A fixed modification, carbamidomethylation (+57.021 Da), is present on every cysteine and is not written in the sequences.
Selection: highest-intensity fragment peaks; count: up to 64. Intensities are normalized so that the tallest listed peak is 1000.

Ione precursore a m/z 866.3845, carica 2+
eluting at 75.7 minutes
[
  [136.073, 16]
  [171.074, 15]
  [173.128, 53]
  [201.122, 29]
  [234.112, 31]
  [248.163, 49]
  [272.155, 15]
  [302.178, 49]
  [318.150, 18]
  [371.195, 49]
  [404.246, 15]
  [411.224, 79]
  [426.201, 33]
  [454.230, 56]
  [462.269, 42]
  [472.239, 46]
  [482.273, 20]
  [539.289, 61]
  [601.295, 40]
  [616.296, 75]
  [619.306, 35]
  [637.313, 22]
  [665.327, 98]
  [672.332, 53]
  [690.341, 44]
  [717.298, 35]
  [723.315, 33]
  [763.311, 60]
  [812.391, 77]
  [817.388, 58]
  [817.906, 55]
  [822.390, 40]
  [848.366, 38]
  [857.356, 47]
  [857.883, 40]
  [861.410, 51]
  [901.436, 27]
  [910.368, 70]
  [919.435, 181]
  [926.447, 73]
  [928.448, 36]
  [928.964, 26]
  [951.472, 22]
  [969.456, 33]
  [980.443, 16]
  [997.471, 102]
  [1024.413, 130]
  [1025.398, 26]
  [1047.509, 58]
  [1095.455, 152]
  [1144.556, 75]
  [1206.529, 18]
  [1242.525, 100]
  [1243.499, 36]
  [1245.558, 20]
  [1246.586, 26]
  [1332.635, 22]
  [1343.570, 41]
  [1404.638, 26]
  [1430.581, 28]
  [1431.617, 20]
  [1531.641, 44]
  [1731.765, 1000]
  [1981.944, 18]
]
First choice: SLTSTFANFGS[Phospho]GAYTK 0.99
Mods: phosphorylation on S11
Elemental formula: C74H111N18O28P
Theoretical neutral mass: 1730.7553 Da
Error: -0.5 ppm
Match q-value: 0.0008
Measured neutral mass: 1730.754 Da
Termini: one end was not made by the enzyme
Labelled peaks:
ion	m/z
Y immonium	136.073
a2	173.128
b2	201.122
y2	248.163
b4-18	371.195
y3	411.224
b5-18	472.239
y5	539.289
b6-18	619.306
b6	637.313
y7-98	665.327
b7-18	690.341
y7	763.311
y8-98	812.391
prec-98^2	817.388
b8	822.390
prec-17^2	857.883
y8	910.368
y9-98	926.447
b9-18	951.472
b9	969.456
y10-98	997.471
y9	1024.413
y10	1095.455
y11-98	1144.556
y11	1242.525
y13-98	1332.635
y12	1343.570
y13	1430.581
y14	1531.641
prec	1731.765

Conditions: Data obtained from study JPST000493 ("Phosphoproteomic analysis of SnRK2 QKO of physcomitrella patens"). Recorded for this sample: organism: Physcomitrella patens. Digestion of the proteins employed trypsin. MS instrument: TripleTOF 5600.